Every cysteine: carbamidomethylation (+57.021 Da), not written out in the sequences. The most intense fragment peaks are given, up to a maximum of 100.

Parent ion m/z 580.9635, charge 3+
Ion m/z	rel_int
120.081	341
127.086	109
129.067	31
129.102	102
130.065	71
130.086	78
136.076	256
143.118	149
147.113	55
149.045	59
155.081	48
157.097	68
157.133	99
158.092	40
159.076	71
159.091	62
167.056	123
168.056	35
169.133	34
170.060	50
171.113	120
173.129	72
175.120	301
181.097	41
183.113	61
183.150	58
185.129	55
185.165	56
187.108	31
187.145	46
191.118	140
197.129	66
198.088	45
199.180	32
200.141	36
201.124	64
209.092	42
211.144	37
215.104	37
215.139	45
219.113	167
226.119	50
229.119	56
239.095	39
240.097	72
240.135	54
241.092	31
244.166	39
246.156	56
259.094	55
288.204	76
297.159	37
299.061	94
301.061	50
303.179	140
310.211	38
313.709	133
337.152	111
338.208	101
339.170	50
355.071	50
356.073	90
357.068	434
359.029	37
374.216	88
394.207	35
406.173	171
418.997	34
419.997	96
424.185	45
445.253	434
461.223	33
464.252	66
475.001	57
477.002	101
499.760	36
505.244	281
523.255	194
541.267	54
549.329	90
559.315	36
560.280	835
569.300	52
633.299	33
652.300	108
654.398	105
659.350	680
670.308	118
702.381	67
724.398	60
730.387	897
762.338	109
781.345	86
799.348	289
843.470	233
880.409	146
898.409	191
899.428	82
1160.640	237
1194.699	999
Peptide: EPQSVEEVLAVDAQAR
Chance of being right: 99%
PTMs: none | Chemical formula: C73H121N21O28 | Precursor mass error: -0.2 ppm | Matched intensity: 38% | Bond coverage: 11 of 15 | Observed mass: 1739.869 Da | Order taken from the database: E1-V5
Peak annotations: {"730.387": "y7", "560.280": "y5", "659.350": "y6", "445.253": "y4", "175.120": "y1", "799.348": "b7", "843.470": "y8", "523.255": "b5-H2O", "880.409": "b8-H2O", "670.308": "b6", "337.152": "b3-H2O", "652.300": "b6-H2O", "374.216": "y3", "781.345": "b7-H2O", "246.156": "y2", "541.267": "b5", "424.185": "b4-H2O", "209.092": "b2-H2O", "158.092": "y1-NH3"}

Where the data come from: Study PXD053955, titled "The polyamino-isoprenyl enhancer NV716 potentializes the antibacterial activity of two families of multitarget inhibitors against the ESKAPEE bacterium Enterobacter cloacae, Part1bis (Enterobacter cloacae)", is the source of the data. Species: Enterobacter cloacae. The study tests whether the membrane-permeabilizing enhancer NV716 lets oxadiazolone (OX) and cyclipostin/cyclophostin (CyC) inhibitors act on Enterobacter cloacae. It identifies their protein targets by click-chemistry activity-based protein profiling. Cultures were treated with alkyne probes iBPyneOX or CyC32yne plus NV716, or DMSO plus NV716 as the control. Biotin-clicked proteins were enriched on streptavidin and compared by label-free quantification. Conditions of this sample: strain: ATCC 23355; material: cell lysate; extract: streptavidin enrichment of click-labelled proteins. The protein sample was treated with trypsin for digestion. MS instrument: Q Exactive Plus. Charge deconvolution was applied to those fragments whose charge was readable.